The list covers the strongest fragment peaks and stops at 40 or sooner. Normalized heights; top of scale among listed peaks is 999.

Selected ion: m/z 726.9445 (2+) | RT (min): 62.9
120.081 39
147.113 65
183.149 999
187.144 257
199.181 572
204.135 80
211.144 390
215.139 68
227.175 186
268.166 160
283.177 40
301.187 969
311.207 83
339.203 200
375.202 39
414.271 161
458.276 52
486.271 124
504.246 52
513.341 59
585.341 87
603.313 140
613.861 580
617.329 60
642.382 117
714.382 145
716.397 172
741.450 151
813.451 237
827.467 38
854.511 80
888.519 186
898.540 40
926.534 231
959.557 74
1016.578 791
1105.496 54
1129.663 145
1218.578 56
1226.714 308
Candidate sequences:
1. IIPIGAFVEVLPGK (almost certain, 99%)
PTMs: none
Molecular formula: C71H117N15O17
Calculated mass: 1451.8752 Da
Bond coverage: 12 of 13
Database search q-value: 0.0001
Source protein: Polyribonucleotide nucleotidyltransferase (pnp, P72659)
Taxon: Synechocystis sp.
Measured neutral mass: 1451.874 Da
Assigned peaks: 147.11 y1+; 204.14 y2+; 301.19 y3+; 414.27 y4+; 513.34 y5+; 642.38 y6+; 741.45 y7+; 888.52 y8+; 959.56 y9+; 1016.58 y10+; 1129.66 y11+; 1226.71 y12+; 613.86 y12++; 227.18 b2+; 283.18 y3-H2O+; 199.18 a2+; 183.15 internal-IP-CO; 211.14 internal-IP; 268.17 internal-PIG; 339.20 internal-PIGA; 375.20 internal-GAFV; 486.27 internal-PIGAF; 585.34 internal-PIGAFV; 120.08 immonium F

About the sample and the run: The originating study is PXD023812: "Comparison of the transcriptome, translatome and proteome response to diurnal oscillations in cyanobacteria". Source species: Synechocystis sp. PCC 6803 substr. GT-I. Sample conditions: strain: PCC 6803 substrain GT-I; material: cells; medium: BG-11; setting: turbidostat photobioreactor, artificial day-night light regime, 7% CO2. The protease here was trypsin. Instrument used: Q Exactive HF. Fragmentation used: HCD.